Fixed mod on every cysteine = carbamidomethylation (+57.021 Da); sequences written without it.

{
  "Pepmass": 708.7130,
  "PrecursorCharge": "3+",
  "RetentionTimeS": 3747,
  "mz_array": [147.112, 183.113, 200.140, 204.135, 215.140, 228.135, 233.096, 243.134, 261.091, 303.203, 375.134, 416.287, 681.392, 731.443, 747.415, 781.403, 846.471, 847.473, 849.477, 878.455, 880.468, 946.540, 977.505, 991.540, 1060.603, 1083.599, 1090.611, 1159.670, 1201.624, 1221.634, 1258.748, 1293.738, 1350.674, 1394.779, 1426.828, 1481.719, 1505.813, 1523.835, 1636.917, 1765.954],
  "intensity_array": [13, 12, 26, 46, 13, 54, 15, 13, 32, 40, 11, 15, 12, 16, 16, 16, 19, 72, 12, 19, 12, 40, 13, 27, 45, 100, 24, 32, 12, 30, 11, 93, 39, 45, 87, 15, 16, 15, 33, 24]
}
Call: GGIMEIETPIHVSNVMIVGK
Estimated probability: 0.99
Molecular formula: C93H158N24O28S2 | Calculated monoisotopic mass: 2123.1119 Da | Error: +2.5 ppm | Intensity explained: 60% | Bond coverage: 13 of 19 | Order taken from the database: G1-I3, P9-I10, S13-M16
Fragment annotation: 147.112 = y1 | 200.140 = a3 | 204.135 = y2 | 215.140 = internal EI-CO | 228.135 = b3 | 233.096 = internal ME-CO | 243.134 = internal EI | 261.091 = internal ME | 303.203 = y3 | 416.287 = y4 | 847.473 = y8 | 946.540 = y9 | 1083.599 = y10 | 1293.738 = y12 | 1394.779 = y13 | 1505.813 = y14-H2O | 1523.835 = y14 | 1636.917 = y15 | 1765.954 = y16
Apparently also in the isolation window: QVTSAVLPAVVTLDVVETRK (3+), giving 731.443 = y6 | 846.471 = y7 | 1060.603 = y9 | 1159.670 = y10 | 1426.828 = y13

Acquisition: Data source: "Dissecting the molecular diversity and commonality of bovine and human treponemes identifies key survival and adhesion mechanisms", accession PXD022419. Sample details: organism: Treponema phagedenis; material: cell pellet. Digested with trypsin. Acquisition was done on Q Exactive.